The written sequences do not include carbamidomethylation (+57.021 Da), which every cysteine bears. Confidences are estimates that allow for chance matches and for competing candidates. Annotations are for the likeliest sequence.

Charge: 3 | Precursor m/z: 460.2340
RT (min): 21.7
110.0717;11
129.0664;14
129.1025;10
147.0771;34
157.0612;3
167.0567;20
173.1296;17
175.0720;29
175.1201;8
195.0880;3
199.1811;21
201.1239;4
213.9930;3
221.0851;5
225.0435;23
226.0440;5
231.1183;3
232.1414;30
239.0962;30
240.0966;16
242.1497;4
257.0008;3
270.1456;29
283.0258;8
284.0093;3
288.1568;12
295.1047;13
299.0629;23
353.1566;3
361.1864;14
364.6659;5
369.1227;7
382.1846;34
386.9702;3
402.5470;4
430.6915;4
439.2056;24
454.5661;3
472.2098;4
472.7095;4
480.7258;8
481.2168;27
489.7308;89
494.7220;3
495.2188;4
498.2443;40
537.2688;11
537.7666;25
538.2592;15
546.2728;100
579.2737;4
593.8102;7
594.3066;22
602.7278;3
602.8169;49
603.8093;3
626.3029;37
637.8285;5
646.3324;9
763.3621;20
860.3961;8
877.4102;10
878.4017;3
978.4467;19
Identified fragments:
175.1201 → y1
232.1414 → y2
361.1864 → y3
498.2443 → y4
626.3029 → y5
763.3621 → y6
382.1846 → y6(2+)
877.4102 → y7
439.2056 → y7(2+)
978.4467 → y8
489.7308 → y8(2+)
546.2728 → y9(2+)
602.8169 → y10(2+)
646.3324 → y11(2+)
175.0720 → b2
288.1568 → b3
481.2168 → y4-NH3
430.6915 → y7-NH3(2+)
480.7258 → y8-H2O(2+)
537.2688 → y9-H2O(2+)
593.8102 → y10-H2O(2+)
594.3066 → y10-NH3(2+)
157.0612 → b2-H2O
270.1456 → b3-H2O
147.0771 → a2
173.1296 → internal-SL-CO
201.1239 → internal-SL
353.1566 → internal-TNH
110.0717 → imm. H
Best candidate: SSLLTNHQHEGR (confidence 99%)
Chemical formula: C56H91N21O20
Theoretical neutral mass: 1377.6749 Da
Mass error: +3.8 ppm
Intensity explained: 70%
Bonds covered: 11 of 11
From protein: Signal transducing adapter molecule 1 (STAM, Q92783)
Species: Homo sapiens
Residues whose order the peaks leave open: none

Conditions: The sample was obtained from Homo sapiens. The experiment used HCD for fragmentation.